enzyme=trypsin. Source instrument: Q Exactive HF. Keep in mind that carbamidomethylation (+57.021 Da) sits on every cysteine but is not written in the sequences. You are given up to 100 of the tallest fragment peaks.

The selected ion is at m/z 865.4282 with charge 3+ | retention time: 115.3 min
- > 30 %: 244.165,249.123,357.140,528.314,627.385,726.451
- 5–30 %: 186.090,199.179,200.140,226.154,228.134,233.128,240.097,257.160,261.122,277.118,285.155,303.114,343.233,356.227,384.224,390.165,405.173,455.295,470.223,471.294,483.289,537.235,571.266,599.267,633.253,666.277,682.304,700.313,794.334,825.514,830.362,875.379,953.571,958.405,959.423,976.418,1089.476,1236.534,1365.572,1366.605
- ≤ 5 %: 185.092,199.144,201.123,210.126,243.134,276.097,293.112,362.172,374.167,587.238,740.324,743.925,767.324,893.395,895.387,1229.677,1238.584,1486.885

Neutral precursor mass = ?
2593.263 Da, from (m/z − 1.00728) × 3.

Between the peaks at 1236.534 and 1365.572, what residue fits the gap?
The observed gap, 129.038, agrees with the residue mass of glutamate (E), 129.043.

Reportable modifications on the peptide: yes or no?
No, there is none to report.

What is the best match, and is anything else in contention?
1. FEPSGDLETPYEFEQVVVGGAVPK: very high

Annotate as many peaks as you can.
244.165 y2, 343.233 y3, 471.294 y5, 528.314 y6, 627.385 y7, 726.451 y8, 825.514 y9, 953.571 y10, 1229.677 y12, 277.118 b2, 374.167 b3, 633.253 b6, 875.379 b8, 976.418 b9, 1236.534 b11, 1365.572 b12, 226.154 y2-H2O, 958.405 b9-H2O, 249.123 a2, 185.092 int(PS), 186.090 int(GGA), 199.144 int(VV), 200.140 int(QV-CO), 228.134 int(QV), 233.128 int(PY-CO), 243.134 int(LE), 261.122 int(PY), 285.155 int(VGGA), 293.112 int(YE), 357.140 int(PSGD), 362.172 int(TPY), 390.165 int(PYE), 405.173 int(FEQ), 470.223 int(PSGDL), 537.235 int(PYEF), 599.267 int(PSGDLE), 666.277 int(PYEFE), 794.334 int(PYEFEQ), 959.423 b9-H2O M+1

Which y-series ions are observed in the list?
y2, y3, y5, y6, y7, y8, y9, y10 and y12.